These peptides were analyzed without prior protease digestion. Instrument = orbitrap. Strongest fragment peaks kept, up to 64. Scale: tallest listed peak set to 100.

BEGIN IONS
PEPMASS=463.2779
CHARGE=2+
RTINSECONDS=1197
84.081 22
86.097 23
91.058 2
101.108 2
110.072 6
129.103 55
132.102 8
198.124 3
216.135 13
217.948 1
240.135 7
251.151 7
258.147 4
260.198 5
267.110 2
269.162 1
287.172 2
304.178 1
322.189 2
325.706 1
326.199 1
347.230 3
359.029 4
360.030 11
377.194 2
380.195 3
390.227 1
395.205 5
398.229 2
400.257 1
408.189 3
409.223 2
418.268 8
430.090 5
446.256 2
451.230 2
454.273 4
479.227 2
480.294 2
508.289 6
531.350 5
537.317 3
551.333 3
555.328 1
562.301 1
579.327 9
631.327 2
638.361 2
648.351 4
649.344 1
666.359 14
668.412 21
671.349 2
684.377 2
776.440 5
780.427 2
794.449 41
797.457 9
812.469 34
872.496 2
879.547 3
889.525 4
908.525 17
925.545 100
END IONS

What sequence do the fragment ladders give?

Since the precursor at m/z 463.2779 has charge 2+, its neutral mass is 924.541 Da.

Here is the y series, read from the C-terminus and starting from water plus a proton (19.018):
y1 132.102: +113.084 = L/I
y2 260.198: +128.096 = K
y3 347.230: +87.032 = S
y4 418.268: +71.038 = A
y5 531.350: +113.082 = L/I
y6 668.412: +137.062 = H
y7 797.457: +129.045 = E
From the final y ion to the whole peptide (MH+): 128.09 = K

Stepping through the b ions from the N-terminus, beginning from a proton (1.007):
b2 258.147: +257.140 = a gap that may be E + K, or R + T (this step gives no order)
b3 395.205: +137.058 = H
b4 508.289: +113.084 = L/I
b5 579.327: +71.038 = A
b6 666.359: +87.032 = S
b7 794.449: +128.090 = K
From the last b ion to the whole peptide (MH+, less water): 113.09 = L/I

For the matched peptide, KEHLASKI, the calculated mass is 924.539 Da. The masses do not tell L from I, so that choice is not read from the ladders.

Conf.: 99%
Matched peaks: y1 132.102; y2 260.198; y3 347.230; y4 418.268; y5 531.350; y6 668.412; y7 797.457; b2 258.147; b3 395.205; b4 508.289; b5 579.327; b6 666.359; b7 794.449; y4-H2O 400.257; y6-H2O++ 325.706; y6-NH3++ 326.199; y7-NH3 780.427; y7-H2O++ 390.227; b2-H2O 240.135; b3-H2O 377.194; b5-NH3 562.301; b6-H2O 648.351; b7-H2O 776.440; a1 101.108; a4 480.294; a5 551.333; a6 638.361; parent-H2O++ 454.273; parent 925.545; int(ASK-H2O) 269.162; int(ASK) 287.172; int(HLA) 322.189; int(EHL) 380.195; int(HLAS) 409.223; int(EHLA) 451.230; Imm-K-NH3 84.081; Imm-L/I 86.097; Imm-H 110.072